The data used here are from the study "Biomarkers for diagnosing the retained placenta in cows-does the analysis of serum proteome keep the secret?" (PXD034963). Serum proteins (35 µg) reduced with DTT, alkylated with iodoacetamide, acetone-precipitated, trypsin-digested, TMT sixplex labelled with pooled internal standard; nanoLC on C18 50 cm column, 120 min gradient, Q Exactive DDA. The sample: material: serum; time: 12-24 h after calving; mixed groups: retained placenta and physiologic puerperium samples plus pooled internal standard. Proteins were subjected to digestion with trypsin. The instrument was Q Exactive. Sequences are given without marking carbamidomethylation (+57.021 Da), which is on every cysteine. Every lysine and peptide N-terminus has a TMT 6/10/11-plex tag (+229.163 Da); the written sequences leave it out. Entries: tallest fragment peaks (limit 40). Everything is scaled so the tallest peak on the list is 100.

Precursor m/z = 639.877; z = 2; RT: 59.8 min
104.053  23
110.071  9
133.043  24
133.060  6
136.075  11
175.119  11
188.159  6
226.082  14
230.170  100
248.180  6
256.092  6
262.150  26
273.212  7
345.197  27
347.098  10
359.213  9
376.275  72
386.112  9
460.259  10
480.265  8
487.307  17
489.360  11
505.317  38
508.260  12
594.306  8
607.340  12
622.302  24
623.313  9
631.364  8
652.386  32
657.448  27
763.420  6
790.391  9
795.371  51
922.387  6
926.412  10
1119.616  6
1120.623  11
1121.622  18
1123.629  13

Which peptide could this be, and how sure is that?
DYNPALK - 0.95

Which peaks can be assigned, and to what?
136.075: Imm-Y | 230.170: intact tag | 345.197: b1 | 376.275: y1 | 480.265: a2 | 489.360: y2 | 508.260: b2 | 594.306: a3 | 622.302: b3 | 631.364: precursor-NH3++ | 657.448: y4 | 790.391: b5

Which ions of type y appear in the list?
y1, y2 and y4.